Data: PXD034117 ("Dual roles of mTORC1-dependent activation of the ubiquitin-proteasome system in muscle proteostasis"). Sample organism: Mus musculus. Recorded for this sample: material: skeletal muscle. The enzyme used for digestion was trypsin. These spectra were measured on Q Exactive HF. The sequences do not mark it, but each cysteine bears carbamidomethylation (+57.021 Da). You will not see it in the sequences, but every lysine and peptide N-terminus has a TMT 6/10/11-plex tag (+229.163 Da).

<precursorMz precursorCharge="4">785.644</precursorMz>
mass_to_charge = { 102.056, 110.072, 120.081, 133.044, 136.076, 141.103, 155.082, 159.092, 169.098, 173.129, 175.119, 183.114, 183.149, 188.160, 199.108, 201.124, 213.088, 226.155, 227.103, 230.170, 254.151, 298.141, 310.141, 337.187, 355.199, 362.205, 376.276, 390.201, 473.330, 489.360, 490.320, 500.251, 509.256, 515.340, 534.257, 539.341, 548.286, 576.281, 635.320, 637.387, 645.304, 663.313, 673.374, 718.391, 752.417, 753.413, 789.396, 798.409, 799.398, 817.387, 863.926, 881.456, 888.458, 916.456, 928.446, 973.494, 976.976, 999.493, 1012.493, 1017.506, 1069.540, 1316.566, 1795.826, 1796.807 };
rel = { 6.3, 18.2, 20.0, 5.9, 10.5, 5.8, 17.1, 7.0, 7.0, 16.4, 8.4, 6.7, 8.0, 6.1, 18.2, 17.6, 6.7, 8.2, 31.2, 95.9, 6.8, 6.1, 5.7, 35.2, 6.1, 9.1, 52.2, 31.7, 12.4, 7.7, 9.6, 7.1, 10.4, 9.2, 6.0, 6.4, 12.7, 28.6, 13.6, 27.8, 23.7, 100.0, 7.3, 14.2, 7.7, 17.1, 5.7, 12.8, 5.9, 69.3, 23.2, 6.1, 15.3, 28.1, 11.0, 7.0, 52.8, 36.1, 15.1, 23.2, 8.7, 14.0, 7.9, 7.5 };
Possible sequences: {"CWSPGVTVAPEMCPIRSTEDFNK": "99%"}
Modified residues: only the fixed ones | Elemental formula: C131[13C]8H217N33[15N]2O41S3 | Matched intensity: 80% | Bond coverage: 18 of 22 | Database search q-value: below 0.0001 | Precursor neutral mass: 3138.547 Da | Residues the ladder does not order: P4-G5, P14-R16, S17-T18
Ions assigned:
102.056 → immonium E
120.081 → immonium F
133.044 → immonium C(cam)
141.103 → internal AP-CO
155.082 → internal PG
159.092 → immonium W
169.098 → internal AP
173.129 → internal VT-CO
183.114 → internal VT-H2O
199.108 → internal PE-CO
201.124 → internal VT
227.103 → internal PE
230.170 → cleaved tag
254.151 → internal PGV
298.141 → internal APE
355.199 → internal PGVT
362.205 → a1+
376.276 → y1+
390.201 → b1+
490.320 → y2+
548.286 → a2+
576.281 → b2+
635.320 → a3+
637.387 → y3+
645.304 → b3-H2O+
663.313 → b3+
718.391 → y10++
752.417 → y4+
789.396 → y11-H2O++
798.409 → y11++
817.387 → b5+
863.926 → y12++
881.456 → y5+
888.458 → a6+
916.456 → b6+
928.446 → y13++
976.976 → y14++
999.493 → b7-H2O+
1012.493 → y15++
1017.506 → b7+
1069.540 → y7+